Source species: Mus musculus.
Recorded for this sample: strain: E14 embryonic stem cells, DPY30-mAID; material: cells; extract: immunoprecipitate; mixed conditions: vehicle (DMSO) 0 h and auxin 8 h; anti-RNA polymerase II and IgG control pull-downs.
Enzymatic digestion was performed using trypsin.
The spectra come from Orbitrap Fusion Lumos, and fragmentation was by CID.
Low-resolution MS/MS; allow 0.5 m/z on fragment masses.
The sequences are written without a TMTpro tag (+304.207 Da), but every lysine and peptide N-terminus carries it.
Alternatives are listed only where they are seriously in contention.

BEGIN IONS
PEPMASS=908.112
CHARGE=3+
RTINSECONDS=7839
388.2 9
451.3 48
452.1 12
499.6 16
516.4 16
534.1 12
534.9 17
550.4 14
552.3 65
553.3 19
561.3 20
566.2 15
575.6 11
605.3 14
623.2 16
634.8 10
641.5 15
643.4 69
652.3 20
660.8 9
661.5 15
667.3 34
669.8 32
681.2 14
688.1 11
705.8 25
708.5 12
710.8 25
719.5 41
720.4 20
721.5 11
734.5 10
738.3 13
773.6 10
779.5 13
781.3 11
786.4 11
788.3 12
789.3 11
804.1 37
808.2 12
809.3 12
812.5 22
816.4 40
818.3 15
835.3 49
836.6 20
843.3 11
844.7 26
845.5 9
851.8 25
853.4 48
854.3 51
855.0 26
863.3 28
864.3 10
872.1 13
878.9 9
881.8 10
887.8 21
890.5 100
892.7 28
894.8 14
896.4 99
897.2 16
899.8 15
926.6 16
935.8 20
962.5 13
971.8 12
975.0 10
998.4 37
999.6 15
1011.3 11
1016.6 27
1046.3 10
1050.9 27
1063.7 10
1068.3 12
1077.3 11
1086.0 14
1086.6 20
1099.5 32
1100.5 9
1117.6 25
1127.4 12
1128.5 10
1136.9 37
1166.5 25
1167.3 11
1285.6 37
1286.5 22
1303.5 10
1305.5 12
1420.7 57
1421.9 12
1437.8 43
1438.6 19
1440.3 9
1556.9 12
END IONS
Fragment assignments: nothing assigned
Sequences that fit: unknown
Precursor neutral mass: 2721.314 Da